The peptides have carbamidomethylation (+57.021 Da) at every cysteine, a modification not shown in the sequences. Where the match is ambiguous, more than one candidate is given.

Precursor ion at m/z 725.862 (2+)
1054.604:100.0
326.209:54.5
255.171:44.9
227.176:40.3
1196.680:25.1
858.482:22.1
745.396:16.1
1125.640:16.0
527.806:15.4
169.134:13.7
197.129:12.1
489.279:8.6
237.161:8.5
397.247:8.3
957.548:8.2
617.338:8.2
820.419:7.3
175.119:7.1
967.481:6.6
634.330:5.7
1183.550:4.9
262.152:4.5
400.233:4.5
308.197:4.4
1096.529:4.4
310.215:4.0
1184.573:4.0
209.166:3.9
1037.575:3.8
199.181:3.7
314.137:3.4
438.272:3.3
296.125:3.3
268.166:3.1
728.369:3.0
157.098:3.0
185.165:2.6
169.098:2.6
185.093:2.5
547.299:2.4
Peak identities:
175.119 → y1 +R
400.233 → y3 +PQ
547.299 → y4 +F
634.330 → y5 +S
820.419 → y6 +W
967.481 → y7 +F
1096.529 → y8 +E
1183.550 → y9 +S
268.166 → b3 +GLP
Peptide matches: {"GLPSEFWSFPQR": "90%"}
Molecular formula: C69H95N17O18
Calculated monoisotopic mass: 1449.7041 Da
Share of listed intensity explained: 9%
Bonds covered: 8 of 11

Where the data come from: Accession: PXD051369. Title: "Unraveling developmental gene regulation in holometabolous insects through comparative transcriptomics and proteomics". Organism(s): Bombyx mori. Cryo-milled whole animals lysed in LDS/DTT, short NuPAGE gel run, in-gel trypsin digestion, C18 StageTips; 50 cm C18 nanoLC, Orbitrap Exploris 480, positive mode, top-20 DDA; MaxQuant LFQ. The sample: material: whole animal; time: pupa, day 3 post-pupation; stage: pupa. The digestion used trypsin. Mass spectrometer: Orbitrap Exploris 480. Fragmentation method: HCD.